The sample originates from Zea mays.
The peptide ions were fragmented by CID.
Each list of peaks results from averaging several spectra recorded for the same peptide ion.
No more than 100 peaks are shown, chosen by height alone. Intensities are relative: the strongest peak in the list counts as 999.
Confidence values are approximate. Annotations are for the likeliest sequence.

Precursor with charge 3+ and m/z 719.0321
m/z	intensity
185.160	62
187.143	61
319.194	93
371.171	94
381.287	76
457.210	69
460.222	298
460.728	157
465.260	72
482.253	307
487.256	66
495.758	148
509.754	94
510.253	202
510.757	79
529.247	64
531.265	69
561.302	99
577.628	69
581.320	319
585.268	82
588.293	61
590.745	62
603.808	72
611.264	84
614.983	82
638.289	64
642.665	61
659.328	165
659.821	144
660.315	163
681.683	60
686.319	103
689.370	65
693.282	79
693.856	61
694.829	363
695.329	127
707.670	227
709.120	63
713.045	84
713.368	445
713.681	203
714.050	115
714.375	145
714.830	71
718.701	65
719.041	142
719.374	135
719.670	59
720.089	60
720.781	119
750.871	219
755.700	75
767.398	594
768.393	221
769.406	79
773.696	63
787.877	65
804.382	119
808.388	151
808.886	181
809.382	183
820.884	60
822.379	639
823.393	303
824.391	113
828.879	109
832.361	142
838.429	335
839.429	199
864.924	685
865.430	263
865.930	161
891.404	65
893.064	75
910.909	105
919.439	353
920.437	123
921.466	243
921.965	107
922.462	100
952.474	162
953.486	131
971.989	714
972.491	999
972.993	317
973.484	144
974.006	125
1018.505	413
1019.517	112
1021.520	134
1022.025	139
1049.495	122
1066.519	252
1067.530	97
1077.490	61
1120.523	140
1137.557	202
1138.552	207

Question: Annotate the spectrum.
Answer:
- y3 +ATK, 319.194
- y4 +Y, 482.253
- y5 +V, 581.320
- y6 +W, 767.398
- y7 +A, 838.429
- y8 +N, 952.474
- y9 +N, 1066.519
- y10 +A, 1137.557
- b7, 822.379
- b8 +P, 919.439
- b8(2+), 460.222
- b9 +V, 1018.505
- b9(2+), 509.754
- b12(2+) +ANN, 659.328
- b13(2+) +A, 694.829
- b14(2+) +W, 787.877
- y9-NH3, 1049.495
- y10-NH3, 1120.523
- b6-H2O, 689.370
- b7-H2O, 804.382
- b13-NH3(2+), 686.319
- b15-NH3(2+), 828.879
- b8(2+) 13C, 460.728
- b12(2+) 13C, 659.821
- b12(2+) 13C2, 660.315
- b13(2+) 13C, 695.329
- y6 13C, 768.393
- y6 13C2, 769.406
- b7 13C, 823.393
- b7 13C2, 824.391
- y7 13C, 839.429
- b8 13C, 920.437
- y8 13C, 953.486
- b9 13C, 1019.517
- y9 13C, 1067.530
- y10 13C, 1138.552

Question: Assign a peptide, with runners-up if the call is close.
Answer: LLDHLDDPVANNAWVYATK
How sure: confident
Lower-ranked matches: none close

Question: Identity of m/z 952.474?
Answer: The annotation at m/z 952.474 is y8, which stands for the last 8 residues (NAWVYATK), charge 1+.

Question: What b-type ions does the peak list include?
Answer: b7, b8, b9, b12, b13 and b14.

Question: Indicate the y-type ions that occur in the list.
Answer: y3, y4, y5, y6, y7, y8, y9 and y10.